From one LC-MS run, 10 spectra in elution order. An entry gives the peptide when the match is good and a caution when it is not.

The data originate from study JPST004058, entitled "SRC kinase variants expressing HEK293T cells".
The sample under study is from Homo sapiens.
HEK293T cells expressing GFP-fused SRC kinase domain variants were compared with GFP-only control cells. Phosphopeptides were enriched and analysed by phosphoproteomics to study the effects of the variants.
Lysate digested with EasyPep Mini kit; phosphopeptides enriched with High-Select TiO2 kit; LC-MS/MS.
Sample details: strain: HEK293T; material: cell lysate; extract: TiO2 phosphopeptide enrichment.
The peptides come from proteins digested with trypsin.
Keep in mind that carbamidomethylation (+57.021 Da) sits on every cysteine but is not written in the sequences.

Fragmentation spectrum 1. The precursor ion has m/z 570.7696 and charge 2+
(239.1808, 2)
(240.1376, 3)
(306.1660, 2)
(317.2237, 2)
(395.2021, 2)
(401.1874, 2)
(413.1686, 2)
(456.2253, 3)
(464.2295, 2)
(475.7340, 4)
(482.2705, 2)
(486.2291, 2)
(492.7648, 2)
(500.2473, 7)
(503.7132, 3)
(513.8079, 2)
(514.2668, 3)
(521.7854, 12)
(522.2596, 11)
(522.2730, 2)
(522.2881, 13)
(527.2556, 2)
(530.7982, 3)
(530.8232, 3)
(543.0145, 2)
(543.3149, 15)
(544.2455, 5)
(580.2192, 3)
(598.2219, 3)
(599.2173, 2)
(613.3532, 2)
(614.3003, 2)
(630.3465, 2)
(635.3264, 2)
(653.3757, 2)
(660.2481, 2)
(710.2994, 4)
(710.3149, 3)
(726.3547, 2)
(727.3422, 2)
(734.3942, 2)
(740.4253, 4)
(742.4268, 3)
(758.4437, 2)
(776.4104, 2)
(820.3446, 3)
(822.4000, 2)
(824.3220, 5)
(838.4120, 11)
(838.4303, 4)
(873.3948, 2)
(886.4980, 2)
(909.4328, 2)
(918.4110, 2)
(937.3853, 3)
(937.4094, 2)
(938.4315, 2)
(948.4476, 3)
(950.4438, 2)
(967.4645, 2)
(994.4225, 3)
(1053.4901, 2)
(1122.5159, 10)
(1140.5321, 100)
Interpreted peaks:
317.2237 → y3
500.2473 → b5-98
521.7854 → p-98^2
522.2881 → p-98^2 13C
527.2556 → y9^2
543.3149 → y5
580.2192 → b5-18
598.2219 → b5
630.3465 → y6
726.3547 → b7-98
740.4253 → y7-18
758.4437 → y7
824.3220 → b7
886.4980 → y8
937.4094 → b8
994.4225 → b9
1053.4901 → y9
1140.5321 → p
Matches:
#1 SS[Phospho]QKSPELGK 55%
#2 SSQKS[Phospho]PELGK 40%
#3 S[Phospho]SQKSPELGK 5%
Source protein: Zinc finger protein 629 (ZNF629, Q9UEG4)
Protein's organism: Homo sapiens
Neutral mass: 1139.525 Da

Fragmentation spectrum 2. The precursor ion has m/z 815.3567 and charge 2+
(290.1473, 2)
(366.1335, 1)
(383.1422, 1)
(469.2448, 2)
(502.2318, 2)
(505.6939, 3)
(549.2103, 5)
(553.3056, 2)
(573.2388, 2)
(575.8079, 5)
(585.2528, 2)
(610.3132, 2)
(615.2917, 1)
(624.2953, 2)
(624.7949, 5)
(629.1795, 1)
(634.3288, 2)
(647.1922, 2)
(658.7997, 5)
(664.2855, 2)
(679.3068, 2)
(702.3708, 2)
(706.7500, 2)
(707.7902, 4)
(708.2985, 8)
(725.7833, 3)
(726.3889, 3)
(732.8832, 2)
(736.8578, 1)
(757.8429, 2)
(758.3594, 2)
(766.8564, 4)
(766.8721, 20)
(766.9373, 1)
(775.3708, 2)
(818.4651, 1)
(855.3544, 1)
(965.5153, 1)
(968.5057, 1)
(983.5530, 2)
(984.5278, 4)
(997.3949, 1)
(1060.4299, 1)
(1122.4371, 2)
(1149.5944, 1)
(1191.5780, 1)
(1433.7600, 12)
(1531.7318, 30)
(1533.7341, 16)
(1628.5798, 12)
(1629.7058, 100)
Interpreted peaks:
290.1473 → y2
502.2318 → y4-18
549.2103 → b5-98
615.2917 → y10-18^2
624.2953 → y10^2
629.1795 → b5-18
647.1922 → b5
658.7997 → y11-98^2
707.7902 → y11^2
965.5153 → y8-18
997.3949 → b8
1629.7058 → p
Matches:
#1 SKS[Phospho]PS[Phospho]PPRLTEDR 75%
#2 SKS[Phospho]PSPPRLT[Phospho]EDR 10%
Source protein: Apoptotic chromatin condensation inducer in the nucleus (ACIN1, Q9UKV3)
Protein's organism: Homo sapiens
Neutral mass: 1628.699 Da

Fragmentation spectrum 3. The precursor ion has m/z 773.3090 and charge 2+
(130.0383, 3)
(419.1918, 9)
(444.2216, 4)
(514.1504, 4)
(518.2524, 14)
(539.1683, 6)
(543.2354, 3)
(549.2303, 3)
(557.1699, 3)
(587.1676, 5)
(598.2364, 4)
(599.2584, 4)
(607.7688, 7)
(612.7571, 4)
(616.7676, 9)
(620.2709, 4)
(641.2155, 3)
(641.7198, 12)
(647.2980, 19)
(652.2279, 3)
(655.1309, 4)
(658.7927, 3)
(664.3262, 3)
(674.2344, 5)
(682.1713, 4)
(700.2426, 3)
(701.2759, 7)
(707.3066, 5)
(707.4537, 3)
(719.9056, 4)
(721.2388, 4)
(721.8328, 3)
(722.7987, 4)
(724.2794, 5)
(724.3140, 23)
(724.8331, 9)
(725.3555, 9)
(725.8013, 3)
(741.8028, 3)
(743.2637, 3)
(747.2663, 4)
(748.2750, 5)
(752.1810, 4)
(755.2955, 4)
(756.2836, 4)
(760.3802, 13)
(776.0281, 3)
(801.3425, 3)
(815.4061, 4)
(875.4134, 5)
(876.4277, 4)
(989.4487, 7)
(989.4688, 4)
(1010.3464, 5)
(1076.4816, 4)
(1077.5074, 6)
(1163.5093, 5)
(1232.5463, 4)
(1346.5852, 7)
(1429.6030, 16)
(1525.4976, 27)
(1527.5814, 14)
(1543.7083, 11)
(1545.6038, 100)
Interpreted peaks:
419.1918 → y3
518.2524 → y4
557.1699 → b5
616.7676 → y11-98^2
647.2980 → y5
724.3140 → p-98^2
760.3802 → y6
801.3425 → b8-98
875.4134 → y7
989.4487 → y8
1010.3464 → b9-18
1076.4816 → y9
1163.5093 → y10
1232.5463 → y11-98
1346.5852 → y12-98
1545.6038 → p
Matches:
#1 TNS[Phospho]SSNDLEVEDR 90%
Calculated mass: 1544.5992 Da
Source protein: Spindle and kinetochore-associated protein 3 (SKA3, Q8IX90)
Protein's organism: Homo sapiens
Neutral mass: 1544.603 Da
Residues the ladder does not order: T1-S3, E11-R13

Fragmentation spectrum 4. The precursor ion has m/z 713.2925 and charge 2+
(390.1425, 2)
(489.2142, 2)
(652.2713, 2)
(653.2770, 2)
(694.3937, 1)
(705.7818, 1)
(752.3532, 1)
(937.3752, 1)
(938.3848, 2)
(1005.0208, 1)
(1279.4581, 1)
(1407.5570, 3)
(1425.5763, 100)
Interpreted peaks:
390.1425 → y2
489.2142 → y3
652.2713 → y4
937.3752 → b7
938.3848 → b7 13C
1279.4581 → b9
1425.5763 → p
Matches:
#1 KESY[Phospho]SVYVY[Phospho]K 65%
#2 KES[Phospho]YSVYVY[Phospho]K 10%
#3 KESYS[Phospho]VYVY[Phospho]K 10%
Neutral mass: 1424.570 Da

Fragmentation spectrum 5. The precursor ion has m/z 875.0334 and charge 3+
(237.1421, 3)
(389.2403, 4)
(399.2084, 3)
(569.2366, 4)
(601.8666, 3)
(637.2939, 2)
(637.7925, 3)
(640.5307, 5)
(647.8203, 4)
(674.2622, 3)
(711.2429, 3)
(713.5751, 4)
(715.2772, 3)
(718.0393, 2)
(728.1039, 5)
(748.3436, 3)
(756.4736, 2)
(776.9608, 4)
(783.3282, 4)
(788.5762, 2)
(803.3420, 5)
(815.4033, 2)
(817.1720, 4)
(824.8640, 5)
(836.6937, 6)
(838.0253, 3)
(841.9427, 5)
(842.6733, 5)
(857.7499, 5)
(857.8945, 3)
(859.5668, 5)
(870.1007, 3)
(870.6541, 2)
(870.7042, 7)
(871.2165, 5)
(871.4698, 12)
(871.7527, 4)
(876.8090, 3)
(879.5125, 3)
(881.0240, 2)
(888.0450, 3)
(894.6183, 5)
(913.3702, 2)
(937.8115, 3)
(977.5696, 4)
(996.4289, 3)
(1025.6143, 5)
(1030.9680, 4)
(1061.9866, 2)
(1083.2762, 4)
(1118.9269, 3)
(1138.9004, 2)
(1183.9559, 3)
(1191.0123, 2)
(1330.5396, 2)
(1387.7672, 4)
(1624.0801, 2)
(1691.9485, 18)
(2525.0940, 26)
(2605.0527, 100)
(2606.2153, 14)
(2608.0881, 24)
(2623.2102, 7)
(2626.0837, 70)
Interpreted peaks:
389.2403 → y3
399.2084 → y6^2
569.2366 → b10^2
1191.0123 → y20^2
Matches:
#1 QNGSNDSDRYSDNEEDS[Phospho]KIELK 30%
#2 QNGSNDSDRY[Phospho]SDNEEDSKIELK 10%
#3 QNGSNDSDRYS[Phospho]DNEEDSKIELK 10%
#4 QNGS[Phospho]NDSDRYSDNEEDSKIELK 5%
Neutral mass: 2622.078 Da

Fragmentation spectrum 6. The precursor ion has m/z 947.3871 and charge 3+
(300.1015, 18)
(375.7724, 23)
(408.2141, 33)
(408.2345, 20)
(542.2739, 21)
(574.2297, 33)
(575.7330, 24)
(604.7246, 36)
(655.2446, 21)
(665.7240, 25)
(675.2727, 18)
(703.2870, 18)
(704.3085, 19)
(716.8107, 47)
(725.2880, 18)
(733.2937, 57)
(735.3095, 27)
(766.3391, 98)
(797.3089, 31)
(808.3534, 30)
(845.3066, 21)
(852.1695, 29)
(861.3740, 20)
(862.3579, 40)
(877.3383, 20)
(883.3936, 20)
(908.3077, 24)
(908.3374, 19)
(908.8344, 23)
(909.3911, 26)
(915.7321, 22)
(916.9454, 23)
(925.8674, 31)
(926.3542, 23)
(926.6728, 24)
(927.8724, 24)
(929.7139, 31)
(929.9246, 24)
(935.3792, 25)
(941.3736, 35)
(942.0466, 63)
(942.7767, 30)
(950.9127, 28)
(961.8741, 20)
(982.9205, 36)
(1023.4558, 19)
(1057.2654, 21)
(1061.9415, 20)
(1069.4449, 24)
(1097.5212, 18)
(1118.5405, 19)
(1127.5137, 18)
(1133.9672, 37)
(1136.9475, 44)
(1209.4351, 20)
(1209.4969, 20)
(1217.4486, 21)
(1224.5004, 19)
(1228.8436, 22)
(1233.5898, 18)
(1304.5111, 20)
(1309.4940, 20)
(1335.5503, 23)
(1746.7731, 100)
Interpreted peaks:
408.2141 → y4
574.2297 → b5
604.7246 → y11^2
655.2446 → y12^2
733.2937 → y14^2
797.3089 → y15^2
877.3383 → b8
909.3911 → y9-98
925.8674 → y17^2
941.3736 → p-18^3
1069.4449 → y20^2
1133.9672 → y21^2
1224.5004 → y23-18^2
1309.4940 → y12
Matches:
#1 ENMAQESSIQEQGVTSNTS[Phospho]DSESSSK 50%
#2 ENMAQESSIQEQGVTSNT[Phospho]SDSESSSK 15%
#3 ENMAQESSIQEQGVTSNTSDS[Phospho]ESSSK 10%
Neutral mass: 2839.139 Da

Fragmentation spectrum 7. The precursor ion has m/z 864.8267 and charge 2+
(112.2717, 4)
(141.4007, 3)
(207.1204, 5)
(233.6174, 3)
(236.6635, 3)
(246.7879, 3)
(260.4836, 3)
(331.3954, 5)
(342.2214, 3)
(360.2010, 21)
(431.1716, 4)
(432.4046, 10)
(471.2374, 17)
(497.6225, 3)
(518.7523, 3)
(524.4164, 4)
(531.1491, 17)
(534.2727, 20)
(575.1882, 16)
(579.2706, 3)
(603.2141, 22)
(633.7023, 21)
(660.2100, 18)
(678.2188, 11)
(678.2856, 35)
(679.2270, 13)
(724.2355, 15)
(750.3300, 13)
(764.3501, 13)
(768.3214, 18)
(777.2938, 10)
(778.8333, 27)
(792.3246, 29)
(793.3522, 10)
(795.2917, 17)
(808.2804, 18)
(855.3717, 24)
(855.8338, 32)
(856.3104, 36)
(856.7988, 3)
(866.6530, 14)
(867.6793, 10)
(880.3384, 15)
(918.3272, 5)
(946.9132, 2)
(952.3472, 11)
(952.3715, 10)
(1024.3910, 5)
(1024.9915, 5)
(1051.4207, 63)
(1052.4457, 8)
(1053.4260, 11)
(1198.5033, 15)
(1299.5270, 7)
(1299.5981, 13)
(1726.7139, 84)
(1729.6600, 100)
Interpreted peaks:
531.1491 → b4
660.2100 → b5-18
678.2188 → b5
678.2856 → y6
777.2938 → b6
792.3246 → y7
855.8338 → p-18^2
856.3104 → p-17^2
952.3715 → y8
1051.4207 → y9
1198.5033 → y10
1299.5270 → y11
Matches:
#1 GEY[Phospho]TFVCNQEGCGK 90%
Calculated mass: 1727.6321 Da
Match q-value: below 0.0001
Source protein: Metal regulatory transcription factor 1 (MTF1, Q14872)
Protein's organism: Homo sapiens
Neutral mass: 1727.639 Da
Residues the ladder does not order: G1-Y3, Q9-K14

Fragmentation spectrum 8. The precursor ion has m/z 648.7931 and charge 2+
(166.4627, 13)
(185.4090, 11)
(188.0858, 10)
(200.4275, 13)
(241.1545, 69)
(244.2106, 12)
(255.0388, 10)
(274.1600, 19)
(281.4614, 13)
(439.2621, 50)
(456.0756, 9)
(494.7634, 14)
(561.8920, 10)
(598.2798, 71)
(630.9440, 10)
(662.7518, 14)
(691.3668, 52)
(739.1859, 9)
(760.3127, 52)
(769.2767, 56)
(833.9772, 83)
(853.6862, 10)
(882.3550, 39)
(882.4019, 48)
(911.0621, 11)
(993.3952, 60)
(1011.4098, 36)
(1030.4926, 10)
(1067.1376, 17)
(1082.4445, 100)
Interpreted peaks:
691.3668 → b6
769.2767 → y5
882.3550 → y6
993.3952 → y7-18
1011.4098 → y7
1082.4445 → y8
Matches:
#1 TLAELYTY[Phospho]DK 70%
#2 TLAELY[Phospho]TYDK 30%
Source protein: Vacuolar protein sorting-associated protein 41 homolog (VPS41, P49754)
Protein's organism: Homo sapiens
Neutral mass: 1295.572 Da

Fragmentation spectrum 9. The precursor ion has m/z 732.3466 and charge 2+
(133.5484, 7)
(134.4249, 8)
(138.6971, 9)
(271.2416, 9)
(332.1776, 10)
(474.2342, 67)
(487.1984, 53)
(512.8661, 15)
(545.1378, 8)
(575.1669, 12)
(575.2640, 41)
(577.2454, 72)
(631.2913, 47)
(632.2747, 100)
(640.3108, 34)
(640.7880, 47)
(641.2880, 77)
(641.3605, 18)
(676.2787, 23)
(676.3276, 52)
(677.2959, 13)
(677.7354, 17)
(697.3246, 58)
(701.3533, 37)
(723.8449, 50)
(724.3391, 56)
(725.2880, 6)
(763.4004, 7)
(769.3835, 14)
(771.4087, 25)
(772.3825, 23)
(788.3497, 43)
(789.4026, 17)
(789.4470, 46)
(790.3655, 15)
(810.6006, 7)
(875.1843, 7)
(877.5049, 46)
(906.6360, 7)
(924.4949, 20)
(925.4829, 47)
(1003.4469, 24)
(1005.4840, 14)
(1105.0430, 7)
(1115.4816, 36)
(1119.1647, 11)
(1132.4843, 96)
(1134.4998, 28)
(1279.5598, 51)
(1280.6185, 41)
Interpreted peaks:
487.1984 → y3
676.3276 → b6
771.4087 → b7-18
772.3825 → b7-17
788.3497 → y6
789.4026 → b7
1003.4469 → y8
1115.4816 → y9-17
1132.4843 → y9
1279.5598 → y10
Matches:
#1 AIFENTLSTY[Phospho]PK 98%
Calculated mass: 1462.6745 Da
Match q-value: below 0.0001
Source protein: Protein RRP5 homolog (PDCD11, Q14690)
Protein's organism: Homo sapiens
Neutral mass: 1462.679 Da
Residues the ladder does not order: A1-I2, N5-T6, S8-T9, Y10-K12

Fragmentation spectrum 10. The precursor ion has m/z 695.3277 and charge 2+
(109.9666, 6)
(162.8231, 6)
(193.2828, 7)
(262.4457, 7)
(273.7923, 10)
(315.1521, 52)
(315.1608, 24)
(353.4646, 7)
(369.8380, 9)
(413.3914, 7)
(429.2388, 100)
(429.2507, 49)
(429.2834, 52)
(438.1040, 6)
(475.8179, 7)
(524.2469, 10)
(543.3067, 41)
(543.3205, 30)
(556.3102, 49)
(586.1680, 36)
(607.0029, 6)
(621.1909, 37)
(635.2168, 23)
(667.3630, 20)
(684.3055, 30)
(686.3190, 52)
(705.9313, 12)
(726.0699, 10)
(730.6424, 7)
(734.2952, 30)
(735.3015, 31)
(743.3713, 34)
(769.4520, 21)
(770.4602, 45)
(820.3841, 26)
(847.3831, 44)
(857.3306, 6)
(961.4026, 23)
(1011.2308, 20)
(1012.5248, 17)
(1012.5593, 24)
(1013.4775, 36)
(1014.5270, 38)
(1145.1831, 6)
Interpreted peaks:
315.1608 → y3-17
429.2507 → y4
621.1909 → b4
686.3190 → p-18^2
769.4520 → y7
961.4026 → b7
Matches:
#1 YDVY[Phospho]LINPQGK 55%
Neutral mass: 1388.641 Da